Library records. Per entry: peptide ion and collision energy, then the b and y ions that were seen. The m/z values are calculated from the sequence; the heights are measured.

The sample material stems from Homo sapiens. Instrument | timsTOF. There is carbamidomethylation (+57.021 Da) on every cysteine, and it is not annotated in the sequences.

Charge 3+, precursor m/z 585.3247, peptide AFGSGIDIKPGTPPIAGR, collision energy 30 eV
1) (219.113,0.296) "b2"
2) (257.161,0.400) "y5++"
3) (276.134,0.139) "b3"
4) (303.178,0.281) "y3"
5) (305.687,0.333) "y6++"
6) (363.166,0.154) "b4"
7) (416.262,0.139) "y4"
8) (420.188,0.214) "b5"
9) (433.248,0.124) "y9++"
10) (445.243,0.107) "b9++"
11) (497.296,0.406) "y10++"
12) (513.314,0.256) "y5"
13) (533.272,0.234) "b6"
14) (553.838,0.159) "y11++"
15) (610.367,0.888) "y6"
16) (611.351,0.286) "y12++"
17) (648.299,0.162) "b7"
18) (667.893,0.209) "y13++"
19) (696.404,0.662) "y14++"
20) (711.415,0.099) "y7"
21) (739.920,0.450) "y15++"
22) (761.383,0.219) "b8"
23) (761.917,0.117) "b16++"
24) (768.431,0.923) "y16++"
25) (768.436,1.000) "y8"
26) (841.965,0.172) "y17++"
27) (865.489,0.993) "y9"
28) (889.478,0.109) "b9"
29) (993.584,0.276) "y10"
30) (1106.668,0.177) "y11"
31) (1221.695,0.187) "y12"
32) (1391.801,0.107) "y14"

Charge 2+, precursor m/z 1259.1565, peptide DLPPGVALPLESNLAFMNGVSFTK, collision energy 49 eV
1) (326.171,0.680) "b3"
2) (482.261,1.000) "y4"
3) (579.314,0.987) "b6"
4) (650.351,0.667) "b7"
5) (763.435,0.449) "b8"
6) (1030.503,1.000) "y9"
7) (1101.540,0.539) "y10"
8) (1214.624,0.769) "y11"

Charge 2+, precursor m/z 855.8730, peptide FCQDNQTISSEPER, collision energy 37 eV
1) (308.106,0.222) "b2"
2) (401.214,0.647) "y3"
3) (436.165,0.412) "b3"
4) (530.257,0.412) "y4"
5) (551.192,0.320) "b4"
6) (617.289,0.654) "y5"
7) (704.321,1.000) "y6"
8) (793.293,0.516) "b6"
9) (817.405,0.484) "y7"
10) (918.453,0.288) "y8"
11) (1007.425,0.399) "b8"
12) (1046.511,0.379) "y9"
13) (1160.554,0.274) "y10"
14) (1275.581,0.222) "y11"

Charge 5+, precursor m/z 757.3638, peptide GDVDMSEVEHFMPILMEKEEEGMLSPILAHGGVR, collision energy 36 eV
1) (263.148,0.313) "y5++"
2) (298.667,0.328) "y6++"
3) (355.209,0.347) "y7++"
4) (387.151,0.147) "b4"
5) (388.230,0.141) "y4"
6) (411.751,0.305) "y8++"
7) (460.277,1.000) "y9++"
8) (503.793,0.288) "y10++"
9) (518.192,0.104) "b5"
10) (525.289,0.551) "y5"
11) (550.222,0.415) "b10++"
12) (560.335,0.627) "y11++"
13) (596.326,0.201) "y6"
14) (605.224,0.169) "b6"
15) (623.756,0.164) "b11++"
16) (625.856,0.167) "y12++"
17) (654.366,0.254) "y13++"
18) (709.410,0.328) "y7"
19) (783.409,0.218) "y15++"
20) (794.345,0.243) "b14++"
21) (822.494,0.294) "y8"
22) (833.335,0.181) "b8"
23) (847.930,0.229) "y16++"
24) (850.887,0.378) "b15++"
25) (911.978,0.218) "y17++"
26) (916.407,0.342) "b16++"
27) (919.547,0.325) "y9"
28) (962.377,0.234) "b9"
29) (976.499,0.189) "y18++"
30) (980.928,0.288) "b17++"
31) (1006.579,0.076) "y10"
32) (1042.019,0.234) "y19++"
33) (1098.561,0.147) "y20++"
34) (1099.436,0.206) "b10"
35) (1109.497,0.099) "b19++"
36) (1119.663,0.390) "y11"
37) (1203.630,0.254) "y22++"
38) (1587.682,0.178) "b14"

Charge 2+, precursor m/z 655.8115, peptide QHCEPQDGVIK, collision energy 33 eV
1) (260.197,0.628) "y2"
2) (266.125,0.571) "b2"
3) (359.265,0.279) "y3"
4) (416.287,1.000) "y4"
5) (426.155,0.450) "b3"
6) (531.314,0.721) "y5"
7) (555.198,0.686) "b4"
8) (659.372,0.314) "y6"
9) (756.425,0.764) "y7"
10) (780.309,0.428) "b6"
11) (885.468,0.679) "y8"
12) (895.336,0.293) "b7"
13) (952.358,0.443) "b8"
14) (1045.498,0.271) "y9"
15) (1051.426,0.221) "b9"
16) (1164.510,0.343) "b10"

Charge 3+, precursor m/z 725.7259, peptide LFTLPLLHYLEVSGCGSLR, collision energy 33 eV
1) (261.160,0.271) "b2"
2) (362.207,0.360) "b3"
3) (432.257,0.407) "y4"
4) (475.292,0.165) "b4"
5) (549.821,0.318) "b9++"
6) (592.287,0.309) "y5"
7) (620.803,0.356) "y11++"
8) (649.309,0.140) "y6"
9) (670.884,0.487) "b11++"
10) (689.333,0.475) "y12++"
11) (736.341,0.254) "y7"
12) (745.875,0.259) "y13++"
13) (835.409,0.610) "y8"
14) (850.943,0.941) "y15++"
15) (907.485,0.775) "y16++"
16) (958.009,1.000) "y17++"
17) (964.452,0.275) "y9"
18) (1031.543,0.263) "y18++"
19) (1077.536,0.220) "y10"
20) (1211.719,0.284) "b10"
21) (1240.599,0.263) "y11"
22) (1439.830,0.178) "b12"

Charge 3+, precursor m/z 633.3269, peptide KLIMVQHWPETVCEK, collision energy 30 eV
1) (276.155,0.285) "y2"
2) (355.270,0.342) "b3"
3) (425.752,0.516) "b7++"
4) (431.702,0.489) "y7++"
5) (436.186,0.231) "y3"
6) (486.311,0.435) "b4"
7) (518.792,1.000) "b8++"
8) (524.742,0.489) "y8++"
9) (535.254,0.231) "y4"
10) (567.318,0.265) "b9++"
11) (585.379,0.281) "b5"
12) (593.271,0.500) "y9++"
13) (631.839,0.362) "b10++"
14) (636.302,0.204) "y5"
15) (657.301,0.688) "y10++"
16) (682.363,0.385) "b11++"
17) (706.835,0.338) "y11++"
18) (713.438,0.169) "b6"
19) (765.345,0.623) "y6"
20) (772.355,0.304) "y12++"
21) (811.913,0.346) "b13++"
22) (828.897,0.096) "y13++"
23) (850.497,0.623) "b7"
24) (862.398,0.969) "y7"
25) (885.439,0.235) "y14++"
26) (1036.576,0.192) "b8"
27) (1048.477,0.169) "y8"
28) (1185.536,0.169) "y9"

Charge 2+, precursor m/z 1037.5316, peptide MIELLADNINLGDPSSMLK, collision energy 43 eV
1) (245.132,0.266) "b2"
2) (260.197,0.183) "y2"
3) (374.174,0.304) "b3"
4) (391.237,0.133) "y3"
5) (478.269,0.133) "y4"
6) (487.258,0.662) "b4"
7) (565.301,0.111) "y5"
8) (600.343,0.523) "b5"
9) (662.354,1.000) "y6"
10) (671.380,0.426) "b6"
11) (777.381,0.070) "y7"
12) (786.407,0.151) "b7"
13) (834.403,0.525) "y8"
14) (900.450,0.193) "b8"
15) (947.487,0.308) "y9"
16) (1013.534,0.062) "b9"
17) (1061.530,0.195) "y10"
18) (1127.577,0.062) "b10"
19) (1174.614,0.155) "y11"
20) (1240.661,0.107) "b11"
21) (1288.657,0.149) "y12"
22) (1297.682,0.091) "b12"
23) (1403.683,0.086) "y13"
24) (1412.709,0.157) "b13"
25) (1474.721,0.066) "y14"
26) (1587.805,0.111) "y15"
27) (1596.794,0.103) "b15"